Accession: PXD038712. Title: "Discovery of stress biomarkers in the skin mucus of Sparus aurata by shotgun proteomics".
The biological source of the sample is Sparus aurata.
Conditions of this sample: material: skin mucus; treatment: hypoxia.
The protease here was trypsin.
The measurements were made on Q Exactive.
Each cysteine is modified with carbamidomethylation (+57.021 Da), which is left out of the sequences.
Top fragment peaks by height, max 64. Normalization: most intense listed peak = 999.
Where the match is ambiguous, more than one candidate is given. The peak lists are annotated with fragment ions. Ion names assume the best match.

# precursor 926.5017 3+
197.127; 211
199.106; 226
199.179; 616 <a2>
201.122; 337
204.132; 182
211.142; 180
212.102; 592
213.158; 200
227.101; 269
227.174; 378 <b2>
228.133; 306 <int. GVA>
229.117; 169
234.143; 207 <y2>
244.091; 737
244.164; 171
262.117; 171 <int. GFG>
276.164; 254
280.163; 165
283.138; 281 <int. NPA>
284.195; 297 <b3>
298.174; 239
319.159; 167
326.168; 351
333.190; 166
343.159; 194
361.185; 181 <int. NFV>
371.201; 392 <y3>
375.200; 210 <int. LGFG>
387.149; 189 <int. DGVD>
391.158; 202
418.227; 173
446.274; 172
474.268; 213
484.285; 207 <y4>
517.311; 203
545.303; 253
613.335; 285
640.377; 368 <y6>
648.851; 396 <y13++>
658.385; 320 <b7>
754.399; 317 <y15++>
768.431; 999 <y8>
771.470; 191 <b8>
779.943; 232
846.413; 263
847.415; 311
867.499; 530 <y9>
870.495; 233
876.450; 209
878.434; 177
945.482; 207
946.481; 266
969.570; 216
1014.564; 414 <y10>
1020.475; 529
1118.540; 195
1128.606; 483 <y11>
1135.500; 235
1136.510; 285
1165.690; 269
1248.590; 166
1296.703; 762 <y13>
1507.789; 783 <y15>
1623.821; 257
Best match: ILGFGVALLDGVDPNPANFVGAGVIHSK [99%]
Mods: none | Monoisotopic mass: 2776.4912 Da | Error: -2.9 ppm | Explained intensity: 46% | Cleavages seen: 14 of 27 | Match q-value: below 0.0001 | Taxon: Sparus aurata | Order not shown by the fragments: F4-A7, L9-D13, P14-N15, P16-A17, G21-A22, G23-V24, S27-K28
Further peaks fit a co-eluting peptide: DQFPEVYVPTVFENYVADIEVDGK (3+), giving y2 204.132, b2 244.091, y3 319.159, b3 391.158, y4 418.227, y8 846.413, y9 945.482